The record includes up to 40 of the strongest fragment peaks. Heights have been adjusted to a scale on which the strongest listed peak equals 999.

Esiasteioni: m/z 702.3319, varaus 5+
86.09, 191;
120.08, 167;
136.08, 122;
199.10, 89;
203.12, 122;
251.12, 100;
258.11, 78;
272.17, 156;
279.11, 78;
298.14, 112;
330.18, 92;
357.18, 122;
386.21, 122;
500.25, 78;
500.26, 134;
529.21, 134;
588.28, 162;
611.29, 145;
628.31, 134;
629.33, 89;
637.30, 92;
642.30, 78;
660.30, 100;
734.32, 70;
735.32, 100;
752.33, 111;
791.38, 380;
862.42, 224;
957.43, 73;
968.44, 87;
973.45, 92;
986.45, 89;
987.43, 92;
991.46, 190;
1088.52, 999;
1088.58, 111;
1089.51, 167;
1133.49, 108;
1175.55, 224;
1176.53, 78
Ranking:
  FMSDASIYAFLSMEQAIADAGLSPEAYQNNPR [high, 90%]
Calculated monoisotopic mass: 3506.6123 Da
Precursor mass error: +3.1 ppm
Share of listed intensity explained: 73%
Backbone bonds with an ion: 13 of 31
From protein: 3-oxoacyl-[acyl-carrier-protein] synthase 1 (fabB, P0A953)
Protein positions: 67-98
Organism: Escherichia coli
Neutral mass: 3506.623 Da
Annotated peaks:
86.09, 191 imm L/I;
120.08, 167 imm F;
136.08, 122 imm Y;
199.10, 89 ?;
203.12, 122 ?;
251.12, 100 a(2);
258.11, 78 internal-EQ;
272.17, 156 y(2);
279.11, 78 b(2);
298.14, 112 internal-PEA;
330.18, 92 ?;
357.18, 122 internal-DAGL;
386.21, 122 y(3);
500.25, 78 ?;
500.26, 134 y(4);
529.21, 134 ?;
588.28, 162 y(10)++;
611.29, 145 y(5)-NH3;
628.31, 134 y(5);
629.33, 89 ?;
637.30, 92 ?;
642.30, 78 ?;
660.30, 100 ?;
734.32, 70 b(7)-H2O;
735.32, 100 ?;
752.33, 111 b(7);
791.38, 380 y(6);
862.42, 224 y(7);
957.43, 73 ?;
968.44, 87 ?;
973.45, 92 y(8)-H2O;
986.45, 89 b(9);
987.43, 92 ?;
991.46, 190 y(8);
1088.52, 999 y(9);
1088.58, 111 ?;
1089.51, 167 ?;
1133.49, 108 b(10);
1175.55, 224 y(10);
1176.53, 78 ?

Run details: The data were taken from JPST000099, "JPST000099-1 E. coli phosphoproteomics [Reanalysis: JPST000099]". Sample source (organism): Escherichia coli. The protease here was trypsin. Analysis was carried out on TripleTOF 5600.